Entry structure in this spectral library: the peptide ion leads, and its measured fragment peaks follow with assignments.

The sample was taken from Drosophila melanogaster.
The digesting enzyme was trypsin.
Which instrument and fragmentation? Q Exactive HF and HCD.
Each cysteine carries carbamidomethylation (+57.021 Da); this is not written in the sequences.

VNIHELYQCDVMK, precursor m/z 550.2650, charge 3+
136.076: 10000 [immonium Y]
652.280: 4492 [y5]
593.304: 4016 [b5]
120.081: 3877
147.113: 3564 [y1]
278.152: 3384 [y2]
763.312: 3276 [y6-NH3]
219.656: 2944
706.387: 2849 [b6]
129.103: 2683 [y1-H2O]
780.332: 2561 [y6]
380.193: 2109 [internal IHE]
375.134: 2070 [internal CDV]
130.086: 2042 [y1-NH3]
276.064: 1998 [internal CD]
219.628: 1930
943.394: 1918 [y7]
267.108: 1909 [internal HE]
377.222: 1737 [y3]
387.097: 1726
251.150: 1686 [internal IH]
494.238: 1566 [internal NIHE]
661.796: 1482 [y10++]
365.193: 1455 [internal NIH]
214.118: 1443 [b2]
607.322: 1420
781.347: 1416
1185.524: 1412 [y9]
492.247: 1279 [y4]
288.203: 1274
339.700: 1124
869.454: 1115 [b7]
292.129: 1086 [internal YQ]
119.050: 996
421.230: 724
463.224: 678
362.181: 675 [internal IHE-H2O]
770.374: 673
166.061: 668
347.182: 652
347.137: 637
1056.494: 636 [y8]
200.139: 632
133.043: 619 [immonium C(cam)]
166.087: 611
143.118: 607
486.166: 572
576.282: 546 [b5-NH3]
310.176: 514 [b3-NH3]
129.066: 512
458.169: 507
386.113: 500
565.312: 491 [a5]
944.417: 489
766.841: 487 [y12-NH3++]
274.419: 480
464.260: 475 [b4]
1057.476: 459
187.108: 448
412.719: 442
428.438: 435
126.303: 434
762.342: 426
630.382: 420
ID confidence: confident, 99%

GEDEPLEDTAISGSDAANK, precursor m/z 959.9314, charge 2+
749.345: 10000 [y8]
218.451: 9019
487.288: 9004
218.478: 8726
1488.750: 7354
1149.534: 6191 [y12]
862.423: 5771 [y9]
1717.775: 5000
1389.721: 4934
1278.582: 4583 [y13]
302.098: 4355 [b3]
558.324: 4087
455.213: 3918 [internal DEPL]
1489.730: 3784
744.867: 3606 [y15++]
245.076: 3562
662.307: 3506 [y7]
1318.684: 3389
933.468: 3237 [y10]
1034.518: 3003 [y11]
1217.625: 2991
1391.662: 2861 [y14]
187.071: 2783 [b2]
414.162: 2722
159.076: 2703 [a2]
786.428: 2642
431.140: 2639 [b4]
340.188: 2524 [internal EPL]
183.149: 2311
1717.256: 1624
1130.595: 1536
274.104: 1527 [a3]
403.232: 1516 [y4]
261.157: 1466 [y2]
211.144: 1418
432.173: 1398
972.530: 1349
1043.580: 1279
531.240: 1272
1035.495: 1199
147.113: 1195 [y1]
1470.715: 1158 [y15-H2O]
671.415: 1066
627.300: 1019 [internal PLEDTA]
735.854: 1008 [y15-H2O++]
260.196: 1005
256.092: 978
274.258: 966
396.151: 961
602.285: 947
332.193: 917 [y3]
331.196: 912
243.137: 883
605.289: 877 [y6]
207.113: 873
754.335: 873
770.328: 871 [b7]
1778.935: 837
1058.501: 832
240.134: 822 [internal ISG-H2O]
258.145: 818 [internal ISG]
1260.568: 806 [y13-H2O]
302.780: 720
217.082: 714
ID confidence: confident, 99%